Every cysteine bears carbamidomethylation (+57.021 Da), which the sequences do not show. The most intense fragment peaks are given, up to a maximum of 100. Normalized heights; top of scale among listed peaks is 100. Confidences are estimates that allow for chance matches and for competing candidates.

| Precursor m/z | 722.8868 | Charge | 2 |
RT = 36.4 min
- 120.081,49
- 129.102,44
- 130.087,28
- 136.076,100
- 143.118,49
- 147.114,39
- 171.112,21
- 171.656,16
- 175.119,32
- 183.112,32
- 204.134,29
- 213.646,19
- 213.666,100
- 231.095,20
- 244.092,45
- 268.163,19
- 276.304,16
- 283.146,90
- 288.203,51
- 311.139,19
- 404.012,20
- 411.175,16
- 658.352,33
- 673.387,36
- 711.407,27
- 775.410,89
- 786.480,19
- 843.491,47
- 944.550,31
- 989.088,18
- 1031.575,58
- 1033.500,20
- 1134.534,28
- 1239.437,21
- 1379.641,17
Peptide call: AVNESTGLGLEQVK
Confidence in the match: confident
PTMs: none; Formula: C61H105N17O23; Precursor mass error: +1.5 ppm; Share of listed intensity explained: 29%; Cleavages seen: 7 of 13; Source protein: Sarcoplasmic/endoplasmic reticulum calcium ATPase 2b isoform X1 (atp2a2b, A0ACD6B7I4); Residues: 17-30; Specificity: one end was not made by the enzyme
Fragment ions:
* 147.114 = y(1) +K
* 673.387 = y(6)
* 786.480 = y(7) +L
* 843.491 = y(8) +G
* 944.550 = y(9) +T
* 1031.575 = y(10) +S
* 171.112 = b(2) +AV
* 129.102 = y(1)-H2O
* 130.087 = y(1)-NH3
* 143.118 = a(2)

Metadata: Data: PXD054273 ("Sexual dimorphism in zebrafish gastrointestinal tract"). Sample origin: Danio rerio. Experimental condition: material: gastrointestinal tract. Enzyme: trypsin. The instrument in this experiment was Q Exactive HF; ions were fragmented by HCD.